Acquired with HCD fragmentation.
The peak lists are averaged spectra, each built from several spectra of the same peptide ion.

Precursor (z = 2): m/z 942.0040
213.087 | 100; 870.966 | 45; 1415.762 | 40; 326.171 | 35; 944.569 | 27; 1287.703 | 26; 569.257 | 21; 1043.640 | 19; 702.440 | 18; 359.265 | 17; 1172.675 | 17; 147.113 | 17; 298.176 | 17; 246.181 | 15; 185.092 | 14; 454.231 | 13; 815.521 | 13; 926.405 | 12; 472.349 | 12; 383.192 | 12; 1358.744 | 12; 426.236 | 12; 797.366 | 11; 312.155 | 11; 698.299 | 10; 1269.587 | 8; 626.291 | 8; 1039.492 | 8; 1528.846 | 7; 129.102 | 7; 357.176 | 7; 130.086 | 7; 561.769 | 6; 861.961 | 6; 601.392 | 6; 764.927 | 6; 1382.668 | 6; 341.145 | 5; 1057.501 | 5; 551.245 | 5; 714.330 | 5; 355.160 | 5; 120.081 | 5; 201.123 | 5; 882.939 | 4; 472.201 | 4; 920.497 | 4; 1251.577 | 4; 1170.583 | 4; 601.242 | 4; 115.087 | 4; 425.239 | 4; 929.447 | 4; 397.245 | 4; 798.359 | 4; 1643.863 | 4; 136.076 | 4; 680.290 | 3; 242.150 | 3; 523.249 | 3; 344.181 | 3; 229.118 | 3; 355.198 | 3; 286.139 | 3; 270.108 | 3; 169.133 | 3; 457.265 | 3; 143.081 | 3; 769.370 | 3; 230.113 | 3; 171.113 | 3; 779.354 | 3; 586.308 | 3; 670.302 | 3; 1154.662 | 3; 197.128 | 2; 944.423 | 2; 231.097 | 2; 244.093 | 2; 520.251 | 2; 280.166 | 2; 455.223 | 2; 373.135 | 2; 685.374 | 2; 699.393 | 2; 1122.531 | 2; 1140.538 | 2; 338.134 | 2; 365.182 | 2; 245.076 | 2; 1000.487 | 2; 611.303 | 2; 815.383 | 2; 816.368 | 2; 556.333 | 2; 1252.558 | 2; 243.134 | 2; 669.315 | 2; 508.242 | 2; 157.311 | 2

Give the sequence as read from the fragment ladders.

Neutral mass 1881.993 Da (precursor m/z 942.0040, 2+).

y series, C-terminal residue first, counted from water plus a proton (19.018):
y1 147.113: +128.095 = K
y2 246.181: +99.068 = V
y3 359.265: +113.084 = L/I
y4 472.349: +113.084 = L/I
y5 601.392: +129.043 = E
y6 702.440: +101.048 = T
y7 815.521: +113.081 = L/I
y8 944.569: +129.048 = E
y9 1043.640: +99.071 = V
y10 1172.675: +129.035 = E
y11 1287.703: +115.028 = D
y12 1358.744: +71.041 = A
y13 1415.762: +57.018 = G
y14 1528.846: +113.084 = L/I
y15 1643.863: +115.017 = D
Last y -> MH+ (whole peptide): 239.14 = an unassigned stretch

The b series goes from the N-terminus, and its starting value is a proton (1.007):
b(n) 143.081: +142.074 = tentatively A + A
b(n) 355.160: +212.079 = maybe D + P; order not shown

Across the two ladders, b 143.081 to the complement of y 1643.863: 97.06 = P

Putting the steps together: [142.074 Da]PDLGADEVELTELLVK. This is not a full sequence. Any L could be I.

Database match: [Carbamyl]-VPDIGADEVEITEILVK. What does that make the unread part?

The gap of 142.074 is [Carbamyl]-V, calculated 142.074.
Whole peptide: calculated 1881.994 Da, measured 1881.993.

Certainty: 99%
What each peak is: a1 (115.087), y1-H2O (129.102), y1-NH3 (130.086), b1 (143.081), y1 (147.113), int. IG (171.113), int. PD-CO (185.092), int. DI-CO (201.123), int. PD (213.087), int. DI (229.118), int. TE (231.097), int. IGA (242.150), int. EI (243.134), int. GAD (244.093), int. DE (245.076), y2 (246.181), int. DIG (286.139), int. PDI (326.171), int. EIT (344.181), b3 (355.160), int. DIGA (357.176), y3 (359.265), int. GADE (373.135), int. PDIG (383.192), int. PDIGA (454.231), int. ITEI (457.265), y4 (472.349), int. PDIGAD (569.257), y5 (601.392), y6 (702.440), y14++ (764.927), y7 (815.521), y16-H2O++ (861.961), y16++ (870.966), y8 (944.569), y9 (1043.640), y10-H2O (1154.662), y10 (1172.675), y11 (1287.703), y12 (1358.744), y13 (1415.762), y14 (1528.846), y15 (1643.863)